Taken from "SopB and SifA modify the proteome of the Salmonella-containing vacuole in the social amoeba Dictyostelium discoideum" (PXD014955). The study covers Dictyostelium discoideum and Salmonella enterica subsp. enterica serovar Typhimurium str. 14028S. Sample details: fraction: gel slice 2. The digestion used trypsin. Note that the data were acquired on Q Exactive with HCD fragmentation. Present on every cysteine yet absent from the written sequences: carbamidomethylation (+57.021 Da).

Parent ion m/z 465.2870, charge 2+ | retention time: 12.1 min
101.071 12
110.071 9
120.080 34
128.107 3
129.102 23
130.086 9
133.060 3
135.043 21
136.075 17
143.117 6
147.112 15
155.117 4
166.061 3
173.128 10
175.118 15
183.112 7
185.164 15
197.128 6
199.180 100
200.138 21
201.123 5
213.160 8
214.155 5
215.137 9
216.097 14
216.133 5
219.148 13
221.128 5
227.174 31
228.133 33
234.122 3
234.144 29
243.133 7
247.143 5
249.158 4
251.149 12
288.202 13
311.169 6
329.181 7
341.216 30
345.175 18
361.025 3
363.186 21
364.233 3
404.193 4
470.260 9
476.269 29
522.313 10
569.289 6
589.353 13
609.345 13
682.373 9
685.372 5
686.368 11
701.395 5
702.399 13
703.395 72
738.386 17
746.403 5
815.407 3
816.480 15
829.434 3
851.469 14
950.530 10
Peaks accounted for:
147.11,y1 +K
234.14,y2 +S
363.19,y3 +E
476.27,y4 +I
589.35,y5 +I
703.40,y6 +N
816.48,y7 +L
227.17,b2 +LL
341.22,b3 +N
129.10,y1-H2O
130.09,y1-NH3
216.13,y2-H2O
345.18,y3-H2O
686.37,y6-NH3
199.18,a2
200.14,int. LN-CO
215.14,int. IE-CO
228.13,int. LN
243.13,int. IE
470.26,int. NIIE
Leading candidate: LLNIIESK
Estimated confidence: firm, 99%
PTMs: none | Elemental formula: C42H76N10O13 | Theoretical neutral mass: 928.5593 Da | Bonds covered: 7 of 7 | Measured neutral mass: 928.559 Da